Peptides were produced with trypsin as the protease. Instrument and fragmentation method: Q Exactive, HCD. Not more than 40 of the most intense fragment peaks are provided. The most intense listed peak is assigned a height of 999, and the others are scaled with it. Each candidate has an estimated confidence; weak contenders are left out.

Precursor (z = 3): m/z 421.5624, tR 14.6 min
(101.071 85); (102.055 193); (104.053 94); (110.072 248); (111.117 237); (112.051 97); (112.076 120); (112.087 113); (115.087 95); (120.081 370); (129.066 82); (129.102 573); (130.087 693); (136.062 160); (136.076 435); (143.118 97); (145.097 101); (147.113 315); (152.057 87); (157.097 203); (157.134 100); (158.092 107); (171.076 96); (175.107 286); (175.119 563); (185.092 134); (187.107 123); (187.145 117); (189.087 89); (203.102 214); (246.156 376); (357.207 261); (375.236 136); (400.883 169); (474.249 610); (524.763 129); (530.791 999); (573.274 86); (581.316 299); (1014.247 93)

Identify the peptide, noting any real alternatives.
- TTLATREDSLR | 0.99

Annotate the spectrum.
- imm. E, 102.055
- imm. R-NH3, 112.087
- y_1-NH3, 158.092
- a_2, 175.107
- y_1, 175.119
- b_2-H2O, 185.092
- b_2, 203.102
- y_3, 375.236
- y_8²⁺, 474.249
- y_9²⁺, 530.791
- y_10²⁺, 581.316

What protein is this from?
Outer membrane efflux protein (CCNA_00849, A0A0H3C7Y7), residues 193 to 203.

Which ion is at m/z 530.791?
The peak at m/z 530.791 is assigned to y_9²⁺, which represents the last 9 residues (LATREDSLR), charge 2+.

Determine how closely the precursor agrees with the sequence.
Compared with the calculated m/z (421.5615), the error amounts to +2.2 ppm.

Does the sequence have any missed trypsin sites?
1, namely after R6.